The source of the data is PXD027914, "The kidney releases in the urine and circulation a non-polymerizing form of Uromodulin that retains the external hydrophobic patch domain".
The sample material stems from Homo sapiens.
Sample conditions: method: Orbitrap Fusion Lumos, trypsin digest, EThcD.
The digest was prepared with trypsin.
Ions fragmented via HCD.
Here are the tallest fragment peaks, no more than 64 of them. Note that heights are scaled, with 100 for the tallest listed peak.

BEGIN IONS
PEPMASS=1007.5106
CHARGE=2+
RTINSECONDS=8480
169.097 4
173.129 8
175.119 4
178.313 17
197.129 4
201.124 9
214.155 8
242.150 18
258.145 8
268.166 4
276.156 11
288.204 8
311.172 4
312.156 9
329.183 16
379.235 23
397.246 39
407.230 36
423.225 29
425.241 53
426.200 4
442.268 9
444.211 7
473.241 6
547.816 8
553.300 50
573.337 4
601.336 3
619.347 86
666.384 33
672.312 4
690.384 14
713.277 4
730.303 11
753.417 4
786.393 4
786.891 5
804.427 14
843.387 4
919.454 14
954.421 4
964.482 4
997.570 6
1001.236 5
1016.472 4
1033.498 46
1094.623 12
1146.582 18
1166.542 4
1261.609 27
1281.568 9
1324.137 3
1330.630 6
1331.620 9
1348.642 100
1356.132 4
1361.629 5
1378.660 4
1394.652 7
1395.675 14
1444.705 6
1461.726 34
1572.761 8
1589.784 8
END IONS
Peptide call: [-17.0265]-QLSIQISDINDNAPVFEK
Confidence: very strong, 99%
Could also be: none
Modified residues: cyclisation to pyroglutamate on the N-terminus; Formula: C89H140N22O31; Error: +0.6 ppm; Backbone bonds with an ion: 13 of 17; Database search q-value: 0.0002; Protein: Protocadherin-12 (PCDH12, Q9NPG4); Residues: 445-462; Taxon: Homo sapiens; Order taken from the database: Q1-S3, P14-V15, E17-K18
Peak assignments:
276.16 → y2
423.23 → y3
619.35 → y5
690.38 → y6
804.43 → y7
919.45 → y8
1033.50 → y9
1146.58 → y10
1261.61 → y11
1348.64 → y12
1461.73 → y13
1589.78 → y14
312.16 → b3
425.24 → b4
553.30 → b5
666.38 → b6
753.42 → b7
1395.68 → b13
258.15 → y2-18
601.34 → y5-18
1016.47 → y9-17
1330.63 → y12-18
1331.62 → y12-17
1444.71 → y13-17
1572.76 → y14-17
786.39 → y14-18^2
407.23 → b4-18
1378.66 → b13-17
197.13 → a2
397.25 → a4
169.10 → internal-AP
173.13 → internal-LS-28
201.12 → internal-LS
214.16 → internal-IQ-28
242.15 → internal-IQ
268.17 → internal-APV
311.17 → internal-SIQ-18
329.18 → internal-SIQ
442.27 → internal-LSIQ
444.21 → internal-QISD
473.24 → internal-PVFE
786.89 → y14-18^2 isotope